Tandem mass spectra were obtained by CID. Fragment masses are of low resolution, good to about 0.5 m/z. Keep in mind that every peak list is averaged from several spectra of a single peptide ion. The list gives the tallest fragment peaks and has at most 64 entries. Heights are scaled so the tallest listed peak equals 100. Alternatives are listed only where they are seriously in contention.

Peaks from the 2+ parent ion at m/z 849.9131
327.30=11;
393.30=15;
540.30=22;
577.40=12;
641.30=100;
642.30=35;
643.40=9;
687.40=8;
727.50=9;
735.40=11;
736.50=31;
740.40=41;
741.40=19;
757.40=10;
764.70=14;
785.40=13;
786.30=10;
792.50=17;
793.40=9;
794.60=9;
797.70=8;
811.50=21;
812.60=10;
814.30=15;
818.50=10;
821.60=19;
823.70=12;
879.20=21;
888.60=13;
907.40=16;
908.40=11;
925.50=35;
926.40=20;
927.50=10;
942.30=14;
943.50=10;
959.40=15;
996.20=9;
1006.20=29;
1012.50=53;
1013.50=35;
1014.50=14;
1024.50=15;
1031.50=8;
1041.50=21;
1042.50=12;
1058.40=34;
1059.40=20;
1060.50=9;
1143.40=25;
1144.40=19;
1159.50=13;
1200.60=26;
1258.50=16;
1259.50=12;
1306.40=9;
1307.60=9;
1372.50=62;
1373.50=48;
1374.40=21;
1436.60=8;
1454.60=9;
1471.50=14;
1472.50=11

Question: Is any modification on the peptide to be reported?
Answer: Yes. Mods: oxidation on M13.

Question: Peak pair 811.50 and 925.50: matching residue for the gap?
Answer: Gap: 114.00 | Match: asparagine (N) | Residue mass: 114.04

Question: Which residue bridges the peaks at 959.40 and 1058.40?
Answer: The residue mass of valine (V) is 99.07, which matches the gap of 99.00.

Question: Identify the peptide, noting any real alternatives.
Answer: NLVNDMSNAVTFM(+15.99)VK
Match confidence: 99%
Other possibilities: nothing close

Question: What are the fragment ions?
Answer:
393.30	y3
540.30	y4
641.30	y5
740.40	y6
811.50	y7
925.50	y8
1012.50	y9
1143.40	y10
1258.50	y11
1372.50	y12
736.50	y13++
327.30	b3
959.40	b9
1058.40	b10
1159.50	b11
907.40	y8-H2O
1454.60	y13-NH3
942.30	b9-NH3
1041.50	b10-NH3
1436.60	b13-NH3
642.30	y5 iso1
741.40	y6 iso1
812.60	y7 iso1
926.40	y8 iso1
1013.50	y9 iso1
1042.50	b10-NH3 iso1
1059.40	b10 iso1
1144.40	y10 iso1
1259.50	y11 iso1
1373.50	y12 iso1

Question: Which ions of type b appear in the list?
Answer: b3, b9, b10 and b11.

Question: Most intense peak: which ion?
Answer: The ion y5 accounts for m/z 641.30: the last 5 residues (TFMVK), charge 1+.

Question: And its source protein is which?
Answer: Serine/threonine transporter SstT (sstT, P0AGE4), residues 172 to 186.

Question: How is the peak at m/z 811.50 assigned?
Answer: The signal at m/z 811.50 is annotated y7: the last 7 residues (AVTFMVK), charge 1+.